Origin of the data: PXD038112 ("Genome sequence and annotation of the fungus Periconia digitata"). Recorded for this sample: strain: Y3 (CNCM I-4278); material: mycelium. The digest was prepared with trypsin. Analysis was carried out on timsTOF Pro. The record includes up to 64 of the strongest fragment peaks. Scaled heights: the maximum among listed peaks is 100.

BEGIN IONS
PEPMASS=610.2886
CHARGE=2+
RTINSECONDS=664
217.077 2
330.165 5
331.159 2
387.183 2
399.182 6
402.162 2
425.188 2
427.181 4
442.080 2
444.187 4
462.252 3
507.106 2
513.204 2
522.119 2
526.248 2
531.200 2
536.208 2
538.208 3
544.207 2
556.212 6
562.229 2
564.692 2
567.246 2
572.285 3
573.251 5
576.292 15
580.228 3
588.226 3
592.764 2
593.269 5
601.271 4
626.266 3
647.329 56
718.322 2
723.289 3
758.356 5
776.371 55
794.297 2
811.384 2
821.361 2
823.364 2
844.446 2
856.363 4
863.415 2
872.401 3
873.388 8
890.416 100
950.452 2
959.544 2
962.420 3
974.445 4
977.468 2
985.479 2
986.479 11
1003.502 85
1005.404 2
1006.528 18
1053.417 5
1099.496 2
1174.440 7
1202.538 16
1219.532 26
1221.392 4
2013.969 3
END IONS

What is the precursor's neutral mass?
Take the m/z, subtract 1.00728, multiply what remains by 2, and you get 1218.563 Da.

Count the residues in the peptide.
11 amino acid residues.

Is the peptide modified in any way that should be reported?
No reportable modification.

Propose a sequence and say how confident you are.
SELNEANDTVK
Reliability: confident

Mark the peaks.
217.08: b2+
330.17: b3+
402.16: ANDT internal
427.18: b4-NH3+
462.25: y4+
556.21: b5-NH3+
573.25: b5+
576.29: y5+
626.27: b6-H2O+
647.33: y6+
758.36: y7-H2O+
776.37: y7+
872.40: y8-H2O+
873.39: y8-NH3+
890.42: y8+
985.48: y9-H2O+
986.48: y9-NH3+
1003.50: y9+

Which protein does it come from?
Uncharacterized protein (PDIGIT_LOCUS7175, A0A9W4UFV2), residues 206 to 216.